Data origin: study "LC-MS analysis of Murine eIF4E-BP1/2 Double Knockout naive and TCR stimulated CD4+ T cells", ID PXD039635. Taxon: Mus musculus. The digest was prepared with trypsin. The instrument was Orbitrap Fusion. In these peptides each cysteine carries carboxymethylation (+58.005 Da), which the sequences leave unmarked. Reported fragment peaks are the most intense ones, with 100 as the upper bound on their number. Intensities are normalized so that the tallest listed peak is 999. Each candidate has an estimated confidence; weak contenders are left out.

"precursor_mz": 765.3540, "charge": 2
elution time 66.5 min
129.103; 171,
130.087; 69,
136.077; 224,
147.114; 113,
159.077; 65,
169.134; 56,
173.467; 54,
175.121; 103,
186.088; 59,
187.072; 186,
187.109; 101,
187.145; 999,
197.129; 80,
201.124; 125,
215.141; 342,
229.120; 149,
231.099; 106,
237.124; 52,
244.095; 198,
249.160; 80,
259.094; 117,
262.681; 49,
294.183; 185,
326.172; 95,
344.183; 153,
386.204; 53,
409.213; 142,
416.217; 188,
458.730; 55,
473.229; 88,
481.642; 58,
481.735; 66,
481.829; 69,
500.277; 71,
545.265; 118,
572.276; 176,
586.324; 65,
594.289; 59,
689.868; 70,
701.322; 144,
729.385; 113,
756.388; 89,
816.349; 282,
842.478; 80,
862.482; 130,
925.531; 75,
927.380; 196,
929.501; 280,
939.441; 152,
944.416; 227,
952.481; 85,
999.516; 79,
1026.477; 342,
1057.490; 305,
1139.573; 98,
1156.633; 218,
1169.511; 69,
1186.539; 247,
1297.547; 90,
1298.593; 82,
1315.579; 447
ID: TLEELQDEYDFK
Probability correct: 99%
Modified residues: none
Chemical formula: C68H100N14O26
Calculated mass: 1528.6933 Da
Error: +0.1 ppm
Intensity explained: 57%
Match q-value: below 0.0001
Taxon: Mus musculus
Precursor neutral mass: 1528.693 Da
Residues the ladder does not order: T1-L2
Matched peaks: y1-H2O at 129.103, y1-NH3 at 130.087, Imm-Y at 136.077, y1 at 147.114, a2 at 187.145, b2-H2O at 197.129, b2 at 215.141, internal-EE-CO at 231.099, internal-QD at 244.095, internal-EE at 259.094, y2 at 294.183, b3-H2O at 326.172, b3 at 344.183, y3 at 409.213, b4 at 473.229, y4 at 572.276, y5 at 701.322, y6 at 816.349, y7-NH3 at 927.380, y7 at 944.416, y8 at 1057.490, y9-NH3 at 1169.511, y9 at 1186.539, y10 at 1315.579